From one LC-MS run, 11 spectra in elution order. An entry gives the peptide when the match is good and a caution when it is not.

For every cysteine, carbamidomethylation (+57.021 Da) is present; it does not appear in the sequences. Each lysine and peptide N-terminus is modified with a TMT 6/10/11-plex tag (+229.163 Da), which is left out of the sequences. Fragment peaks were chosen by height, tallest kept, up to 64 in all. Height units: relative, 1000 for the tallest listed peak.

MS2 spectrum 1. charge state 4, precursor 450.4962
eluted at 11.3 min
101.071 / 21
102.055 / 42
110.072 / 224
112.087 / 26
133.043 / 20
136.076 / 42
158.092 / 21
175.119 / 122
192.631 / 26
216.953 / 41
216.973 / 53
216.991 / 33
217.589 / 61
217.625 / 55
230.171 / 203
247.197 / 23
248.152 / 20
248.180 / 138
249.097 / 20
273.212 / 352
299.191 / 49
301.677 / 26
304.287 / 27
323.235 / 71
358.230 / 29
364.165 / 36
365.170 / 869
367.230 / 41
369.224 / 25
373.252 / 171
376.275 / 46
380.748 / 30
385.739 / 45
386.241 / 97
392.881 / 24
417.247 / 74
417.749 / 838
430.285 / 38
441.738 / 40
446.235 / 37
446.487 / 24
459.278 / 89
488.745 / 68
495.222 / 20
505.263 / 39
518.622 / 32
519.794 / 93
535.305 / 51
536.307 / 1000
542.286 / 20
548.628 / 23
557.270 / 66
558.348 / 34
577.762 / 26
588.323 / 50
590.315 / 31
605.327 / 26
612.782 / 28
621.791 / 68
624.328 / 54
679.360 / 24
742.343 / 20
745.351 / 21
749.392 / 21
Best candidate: HQEHYDDIKR
Conf.: 0.90
Peak identities: 101.071 = imm. Q, 102.055 = imm. E, 110.072 = imm. H, 112.087 = imm. R-17, 136.076 = imm. Y, 158.092 = y(1)-17, 175.119 = y(1), 230.171 = intact tag, 248.152 = b(2)^2+, 323.235 = y(3)^2+, 367.230 = b(1), 380.748 = y(4)^2+, 446.235 = parent-17^4+, 446.487 = parent-17^4+ 13C, 519.794 = y(6)^2+, 542.286 = b(9)^3+, 577.762 = b(7)^2+, 588.323 = y(7)^2+, 624.328 = b(3)

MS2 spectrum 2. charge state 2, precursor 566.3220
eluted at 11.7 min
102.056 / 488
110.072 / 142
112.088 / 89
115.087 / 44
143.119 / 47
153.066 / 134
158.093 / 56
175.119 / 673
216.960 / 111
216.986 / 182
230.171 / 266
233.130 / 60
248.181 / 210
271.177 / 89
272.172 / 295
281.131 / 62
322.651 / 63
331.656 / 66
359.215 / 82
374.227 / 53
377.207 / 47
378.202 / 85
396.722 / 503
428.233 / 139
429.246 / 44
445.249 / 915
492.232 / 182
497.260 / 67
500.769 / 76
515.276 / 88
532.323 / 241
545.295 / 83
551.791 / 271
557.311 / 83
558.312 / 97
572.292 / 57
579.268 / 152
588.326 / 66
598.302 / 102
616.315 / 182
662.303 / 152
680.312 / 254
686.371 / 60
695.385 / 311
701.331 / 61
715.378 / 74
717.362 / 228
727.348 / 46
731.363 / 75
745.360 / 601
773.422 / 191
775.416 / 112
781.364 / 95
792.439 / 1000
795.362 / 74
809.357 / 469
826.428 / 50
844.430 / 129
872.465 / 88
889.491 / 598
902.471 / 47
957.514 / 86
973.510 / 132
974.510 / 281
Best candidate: EAQQSALR
Conf.: 0.90
Peak identities: 102.056 = imm. E, 112.088 = imm. R-17, 158.093 = y(1)-17, 175.119 = y(1), 230.171 = intact tag, 271.177 = y(2)-17, 359.215 = b(1), 429.246 = y(4)-17, 557.311 = parent-18^2+, 558.312 = b(3), 686.371 = b(4), 773.422 = y(7), 826.428 = b(6)-18, 844.430 = b(6), 957.514 = b(7)

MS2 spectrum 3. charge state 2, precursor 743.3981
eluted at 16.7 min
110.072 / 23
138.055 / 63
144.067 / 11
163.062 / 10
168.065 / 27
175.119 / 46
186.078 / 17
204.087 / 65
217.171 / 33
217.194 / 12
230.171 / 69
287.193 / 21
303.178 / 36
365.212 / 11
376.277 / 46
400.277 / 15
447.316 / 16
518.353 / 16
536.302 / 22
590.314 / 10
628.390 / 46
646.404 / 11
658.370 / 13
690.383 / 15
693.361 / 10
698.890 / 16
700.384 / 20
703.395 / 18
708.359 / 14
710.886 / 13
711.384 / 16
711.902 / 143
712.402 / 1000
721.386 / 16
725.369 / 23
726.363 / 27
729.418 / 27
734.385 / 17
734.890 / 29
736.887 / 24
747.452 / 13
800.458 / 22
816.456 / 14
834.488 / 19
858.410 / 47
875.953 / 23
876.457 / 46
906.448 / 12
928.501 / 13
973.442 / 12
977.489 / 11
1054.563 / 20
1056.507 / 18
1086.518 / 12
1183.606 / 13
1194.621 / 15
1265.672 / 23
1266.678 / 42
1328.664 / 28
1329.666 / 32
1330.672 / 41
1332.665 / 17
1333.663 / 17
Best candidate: GIIDSTHTEQR
Conf.: 0.90
Peak identities: 110.072 = imm. H, 175.119 = y(1), 230.171 = intact tag, 287.193 = b(1), 303.178 = y(2), 400.277 = b(2), 628.390 = b(4), 734.385 = parent-18^2+, 734.890 = parent-17^2+, 816.456 = b(6), 858.410 = y(7), 973.442 = y(8), 1054.563 = b(8), 1086.518 = y(9), 1183.606 = b(9)

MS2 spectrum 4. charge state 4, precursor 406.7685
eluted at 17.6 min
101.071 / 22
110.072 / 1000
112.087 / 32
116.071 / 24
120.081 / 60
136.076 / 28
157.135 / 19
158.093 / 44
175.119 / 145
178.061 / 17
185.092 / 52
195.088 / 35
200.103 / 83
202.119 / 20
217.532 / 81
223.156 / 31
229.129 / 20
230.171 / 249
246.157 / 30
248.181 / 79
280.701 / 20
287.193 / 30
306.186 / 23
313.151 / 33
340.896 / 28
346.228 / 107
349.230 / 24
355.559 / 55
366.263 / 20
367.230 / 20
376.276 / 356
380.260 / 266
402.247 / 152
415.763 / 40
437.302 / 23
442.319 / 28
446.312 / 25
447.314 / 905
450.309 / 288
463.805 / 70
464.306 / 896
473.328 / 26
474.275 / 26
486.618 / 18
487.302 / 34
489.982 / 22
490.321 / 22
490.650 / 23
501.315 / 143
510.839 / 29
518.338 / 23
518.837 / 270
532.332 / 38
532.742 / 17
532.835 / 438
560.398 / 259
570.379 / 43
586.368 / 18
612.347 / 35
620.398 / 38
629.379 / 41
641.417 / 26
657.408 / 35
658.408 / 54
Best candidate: TAKPAHIAK
Conf.: 0.95
Peak identities: 110.072 = imm. H, 230.171 = intact tag, 280.701 = y(3)^2+, 349.230 = y(4)^2+, 355.559 = b(6)^3+, 376.276 = y(1), 380.260 = b(3)^2+, 447.314 = y(2), 464.306 = b(5)^2+, 532.835 = b(6)^2+, 560.398 = y(3)

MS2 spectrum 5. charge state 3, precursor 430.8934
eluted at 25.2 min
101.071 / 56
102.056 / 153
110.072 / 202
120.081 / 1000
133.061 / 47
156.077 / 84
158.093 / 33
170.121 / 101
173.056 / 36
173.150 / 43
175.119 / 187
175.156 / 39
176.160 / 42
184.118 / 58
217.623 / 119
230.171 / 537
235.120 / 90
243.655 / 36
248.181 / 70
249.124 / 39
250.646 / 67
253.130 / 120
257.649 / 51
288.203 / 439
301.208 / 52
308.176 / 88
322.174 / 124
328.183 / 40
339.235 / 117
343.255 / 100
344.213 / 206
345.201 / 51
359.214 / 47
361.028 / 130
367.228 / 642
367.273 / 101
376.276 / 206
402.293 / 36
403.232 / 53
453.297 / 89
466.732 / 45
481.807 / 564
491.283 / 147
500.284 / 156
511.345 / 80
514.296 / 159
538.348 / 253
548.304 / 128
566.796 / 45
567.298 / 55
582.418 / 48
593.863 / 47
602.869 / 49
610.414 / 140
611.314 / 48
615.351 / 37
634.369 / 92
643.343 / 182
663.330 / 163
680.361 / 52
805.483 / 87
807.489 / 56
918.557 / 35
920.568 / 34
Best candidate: NFGDQPDIR
Conf.: 0.99
Peak identities: 101.071 = imm. Q, 120.081 = imm. F, 158.093 = y(1)-17, 175.119 = y(1), 230.171 = intact tag, 250.646 = y(4)^2+, 288.203 = y(2), 344.213 = b(1), 403.232 = y(3), 491.283 = b(2), 500.284 = y(4), 548.304 = b(3), 611.314 = y(5)-17, 663.330 = b(4)

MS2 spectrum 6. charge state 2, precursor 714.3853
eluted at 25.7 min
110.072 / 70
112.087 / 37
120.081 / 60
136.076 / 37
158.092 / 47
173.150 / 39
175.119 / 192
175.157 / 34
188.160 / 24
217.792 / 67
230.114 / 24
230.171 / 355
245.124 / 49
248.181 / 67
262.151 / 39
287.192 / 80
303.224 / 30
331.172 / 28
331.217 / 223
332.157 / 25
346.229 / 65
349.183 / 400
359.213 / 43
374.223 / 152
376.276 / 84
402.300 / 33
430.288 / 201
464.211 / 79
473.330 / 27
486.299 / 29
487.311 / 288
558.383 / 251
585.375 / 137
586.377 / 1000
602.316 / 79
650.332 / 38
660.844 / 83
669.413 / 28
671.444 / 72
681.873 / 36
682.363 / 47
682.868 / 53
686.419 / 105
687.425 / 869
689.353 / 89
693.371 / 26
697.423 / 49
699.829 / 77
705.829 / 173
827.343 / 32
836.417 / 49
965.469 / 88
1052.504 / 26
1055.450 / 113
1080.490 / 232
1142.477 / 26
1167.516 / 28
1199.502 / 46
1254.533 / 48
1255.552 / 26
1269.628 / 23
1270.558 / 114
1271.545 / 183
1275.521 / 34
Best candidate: EQYAAMEK
Conf.: 0.45
Lower-ranked matches: TRQAAEGYFR (confidence 0.10)
More than one sequence is compatible with the scan.
Peak identities (top candidate): 136.076 = imm. Y, 230.171 = intact tag, 331.217 = a(1), 359.213 = b(1), 376.276 = y(1), 487.311 = y(2)-18, 650.332 = b(3), 1052.504 = b(7)

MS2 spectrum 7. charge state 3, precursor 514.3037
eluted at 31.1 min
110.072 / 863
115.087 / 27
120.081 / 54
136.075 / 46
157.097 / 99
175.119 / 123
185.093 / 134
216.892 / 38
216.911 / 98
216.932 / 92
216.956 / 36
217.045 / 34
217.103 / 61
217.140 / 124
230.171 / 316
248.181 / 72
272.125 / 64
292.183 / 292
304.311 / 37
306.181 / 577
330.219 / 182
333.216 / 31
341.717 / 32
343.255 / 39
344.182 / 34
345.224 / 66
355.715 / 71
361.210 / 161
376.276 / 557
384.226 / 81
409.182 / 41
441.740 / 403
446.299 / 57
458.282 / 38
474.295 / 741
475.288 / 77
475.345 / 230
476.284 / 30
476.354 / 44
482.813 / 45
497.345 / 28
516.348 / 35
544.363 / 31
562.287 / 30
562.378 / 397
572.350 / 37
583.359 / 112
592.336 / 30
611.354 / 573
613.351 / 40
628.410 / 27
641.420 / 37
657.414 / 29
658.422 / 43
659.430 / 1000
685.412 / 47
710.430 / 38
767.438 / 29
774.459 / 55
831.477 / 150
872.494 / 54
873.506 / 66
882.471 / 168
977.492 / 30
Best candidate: MLHVGDPSVK
Conf.: 0.99
Peak identities: 110.072 = imm. H, 157.097 = int. VG, 185.093 = int. PS, 230.171 = intact tag, 272.125 = int. VGD, 306.181 = b(3)^2+, 330.219 = y(4)^2+, 333.216 = a(1), 355.715 = b(4)^2+, 361.210 = b(1), 376.276 = y(1), 384.226 = b(5)^2+, 409.182 = int. HVGD, 441.740 = b(6)^2+, 446.299 = a(2), 474.295 = b(2), 475.345 = y(2), 544.363 = y(3)-18, 562.378 = y(3), 583.359 = a(3), 611.354 = b(3), 641.420 = y(4)-18, 659.430 = y(4), 710.430 = b(4), 767.438 = b(5), 774.459 = y(5), 831.477 = y(6), 882.471 = b(6)

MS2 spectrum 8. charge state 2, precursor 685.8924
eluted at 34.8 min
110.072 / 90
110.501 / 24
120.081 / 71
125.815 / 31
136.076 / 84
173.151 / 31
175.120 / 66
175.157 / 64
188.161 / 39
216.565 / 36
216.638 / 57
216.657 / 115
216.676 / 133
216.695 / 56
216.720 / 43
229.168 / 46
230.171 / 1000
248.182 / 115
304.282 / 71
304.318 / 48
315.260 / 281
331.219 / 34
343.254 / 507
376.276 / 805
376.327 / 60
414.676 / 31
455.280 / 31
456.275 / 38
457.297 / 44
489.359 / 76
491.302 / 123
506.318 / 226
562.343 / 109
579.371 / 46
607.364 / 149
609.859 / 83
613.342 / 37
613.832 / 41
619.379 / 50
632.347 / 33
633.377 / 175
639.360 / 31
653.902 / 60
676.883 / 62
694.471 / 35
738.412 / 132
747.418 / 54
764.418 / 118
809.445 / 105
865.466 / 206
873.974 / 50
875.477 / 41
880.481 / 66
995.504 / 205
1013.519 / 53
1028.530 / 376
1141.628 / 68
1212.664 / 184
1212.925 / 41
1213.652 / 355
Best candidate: IYTMAADK
Conf.: 0.99
Peak identities: 136.076 = imm. Y, 230.171 = intact tag, 315.260 = a(1), 343.254 = b(1), 376.276 = y(1), 491.302 = y(2), 506.318 = b(2), 562.343 = y(3), 579.371 = a(3), 607.364 = b(3), 633.377 = y(4), 676.883 = parent-18^2+, 738.412 = b(4), 764.418 = y(5), 809.445 = b(5), 865.466 = y(6), 880.481 = b(6), 995.504 = b(7), 1028.530 = y(7)

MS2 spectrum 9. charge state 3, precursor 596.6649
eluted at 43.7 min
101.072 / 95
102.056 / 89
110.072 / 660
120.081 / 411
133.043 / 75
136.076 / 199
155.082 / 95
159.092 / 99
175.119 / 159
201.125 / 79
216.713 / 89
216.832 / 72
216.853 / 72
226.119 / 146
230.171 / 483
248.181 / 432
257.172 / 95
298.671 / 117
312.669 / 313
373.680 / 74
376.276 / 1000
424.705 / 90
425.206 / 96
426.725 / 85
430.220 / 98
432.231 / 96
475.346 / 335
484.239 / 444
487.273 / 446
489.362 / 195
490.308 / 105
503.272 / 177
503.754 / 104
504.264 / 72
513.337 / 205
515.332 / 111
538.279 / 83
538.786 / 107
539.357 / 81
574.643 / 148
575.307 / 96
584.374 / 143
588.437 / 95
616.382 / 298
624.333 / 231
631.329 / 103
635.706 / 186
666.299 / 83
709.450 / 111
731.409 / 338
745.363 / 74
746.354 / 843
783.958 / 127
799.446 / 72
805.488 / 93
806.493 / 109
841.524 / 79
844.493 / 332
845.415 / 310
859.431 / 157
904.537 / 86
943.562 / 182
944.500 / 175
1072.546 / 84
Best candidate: GSEQDVVIDTGLGLR
Conf.: 0.99
Peak identities: 101.072 = imm. Q, 102.056 = imm. E, 175.119 = y(1), 230.171 = intact tag, 503.272 = b(3), 515.332 = y(5), 616.382 = y(6), 631.329 = b(4), 731.409 = y(7), 746.354 = b(5), 844.493 = y(8), 943.562 = y(9), 944.500 = b(7)

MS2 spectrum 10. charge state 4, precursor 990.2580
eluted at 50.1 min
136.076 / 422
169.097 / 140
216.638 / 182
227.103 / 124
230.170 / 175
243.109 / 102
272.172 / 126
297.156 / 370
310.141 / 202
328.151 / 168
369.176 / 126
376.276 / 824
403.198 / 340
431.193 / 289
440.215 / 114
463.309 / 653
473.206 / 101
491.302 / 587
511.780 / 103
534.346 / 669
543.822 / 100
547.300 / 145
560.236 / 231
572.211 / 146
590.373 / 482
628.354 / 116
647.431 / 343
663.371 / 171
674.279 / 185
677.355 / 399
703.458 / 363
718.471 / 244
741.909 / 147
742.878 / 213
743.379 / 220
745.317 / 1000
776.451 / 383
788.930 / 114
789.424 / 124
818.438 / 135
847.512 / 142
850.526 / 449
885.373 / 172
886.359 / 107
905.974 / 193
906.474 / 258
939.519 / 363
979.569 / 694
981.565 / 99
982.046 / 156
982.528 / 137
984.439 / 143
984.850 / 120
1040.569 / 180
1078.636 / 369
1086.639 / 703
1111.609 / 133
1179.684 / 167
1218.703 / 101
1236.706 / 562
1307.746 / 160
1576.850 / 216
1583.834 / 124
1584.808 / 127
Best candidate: SFQALYTANQMVNICDPAQPETYPAAEALASK
Conf.: 0.90
Peak identities: 136.076 = imm. Y, 230.170 = intact tag, 297.156 = int. PAQ, 310.141 = int. PET-18, 328.151 = int. PET, 369.176 = int. PAAE, 376.276 = y(1), 403.198 = int. YPAA, 440.215 = int. PAAEA, 463.309 = y(2), 534.346 = y(3), 543.822 = y(9)^2+, 647.431 = y(4), 663.371 = b(4), 718.471 = y(5), 776.451 = b(5), 788.930 = y(13)^2+, 847.512 = y(6), 939.519 = b(6), 1040.569 = b(7), 1086.639 = y(9), 1111.609 = b(8), 1576.850 = y(13), 1583.834 = b(12)

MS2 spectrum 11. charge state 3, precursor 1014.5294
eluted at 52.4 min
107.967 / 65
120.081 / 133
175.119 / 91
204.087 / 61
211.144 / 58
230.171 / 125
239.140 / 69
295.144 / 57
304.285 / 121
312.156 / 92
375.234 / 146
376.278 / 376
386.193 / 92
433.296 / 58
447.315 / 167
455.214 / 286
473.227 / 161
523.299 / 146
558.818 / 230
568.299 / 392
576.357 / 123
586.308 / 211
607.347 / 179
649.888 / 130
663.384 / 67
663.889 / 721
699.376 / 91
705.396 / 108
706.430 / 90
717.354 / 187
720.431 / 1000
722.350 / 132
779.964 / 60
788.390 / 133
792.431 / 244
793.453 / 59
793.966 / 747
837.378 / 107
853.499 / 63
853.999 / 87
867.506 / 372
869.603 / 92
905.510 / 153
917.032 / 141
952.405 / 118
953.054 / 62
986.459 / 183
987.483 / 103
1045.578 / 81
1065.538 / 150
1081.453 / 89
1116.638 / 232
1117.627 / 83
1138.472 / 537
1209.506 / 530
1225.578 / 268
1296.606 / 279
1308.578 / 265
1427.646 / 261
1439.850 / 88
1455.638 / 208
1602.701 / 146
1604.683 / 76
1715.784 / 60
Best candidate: AKEEEAPLLFFVAGEDDMTDSLR
Conf.: 0.99
Peak identities: 120.081 = imm. F, 175.119 = y(1), 211.144 = int. PL, 230.171 = intact tag, 295.144 = int. FF, 375.234 = y(3), 473.227 = y(4)-17, 523.299 = b(5)^2+, 558.818 = b(6)^2+, 607.347 = b(7)^2+, 663.889 = b(8)^2+, 720.431 = b(9)^2+, 722.350 = y(6), 793.966 = b(10)^2+, 837.378 = y(7), 867.506 = b(11)^2+, 917.032 = b(12)^2+, 952.405 = y(8), 1045.578 = b(5), 1081.453 = y(9), 1116.638 = b(6), 1138.472 = y(10), 1209.506 = y(11), 1308.578 = y(12), 1439.850 = b(9), 1455.638 = y(13), 1602.701 = y(14), 1715.784 = y(15)

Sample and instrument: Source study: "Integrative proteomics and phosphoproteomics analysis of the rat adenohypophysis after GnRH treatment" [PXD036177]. The sample was prepared from Rattus norvegicus. Experimental condition: material: adenohypophysis; multiplexed conditions: negative control and GnRH (gonadorelin) treated. Digestion: trypsin. The measurements used Q Exactive HF as the mass spectrometer and HCD for fragmentation.